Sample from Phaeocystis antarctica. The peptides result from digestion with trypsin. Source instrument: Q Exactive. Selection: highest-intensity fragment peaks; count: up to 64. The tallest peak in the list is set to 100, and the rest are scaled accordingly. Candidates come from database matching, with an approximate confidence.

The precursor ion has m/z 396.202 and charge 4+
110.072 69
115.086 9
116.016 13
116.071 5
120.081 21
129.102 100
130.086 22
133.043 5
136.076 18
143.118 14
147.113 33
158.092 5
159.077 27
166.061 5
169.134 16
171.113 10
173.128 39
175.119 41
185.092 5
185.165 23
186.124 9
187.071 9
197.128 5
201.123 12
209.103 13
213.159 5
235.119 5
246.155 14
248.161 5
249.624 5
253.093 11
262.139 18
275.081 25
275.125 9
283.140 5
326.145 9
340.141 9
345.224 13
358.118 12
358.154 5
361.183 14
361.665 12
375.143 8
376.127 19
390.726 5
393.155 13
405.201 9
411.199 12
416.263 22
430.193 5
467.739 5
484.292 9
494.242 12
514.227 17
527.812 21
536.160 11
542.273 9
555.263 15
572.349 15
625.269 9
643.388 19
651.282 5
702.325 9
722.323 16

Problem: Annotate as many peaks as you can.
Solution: 110.072 = imm H; 175.119 = y1; 120.081 = imm F; 555.263 = y5; 361.183 = y3; 171.113 = a2; 542.273 = y10++; 702.325 = y6; 249.624 = y4++; 158.092 = y1-NH3

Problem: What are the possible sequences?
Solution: TPDGKPVNAFGHGER, 0.90

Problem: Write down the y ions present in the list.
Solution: y1, y3, y4, y5, y6 and y10.

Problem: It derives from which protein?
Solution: inorganic diphosphatase (PANT1444_LOCUS14576, A0A7S0EYH3), residues 232 to 246.

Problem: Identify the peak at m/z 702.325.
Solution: m/z 702.325 is y6: the last 6 residues (FGHGER), charge 1+.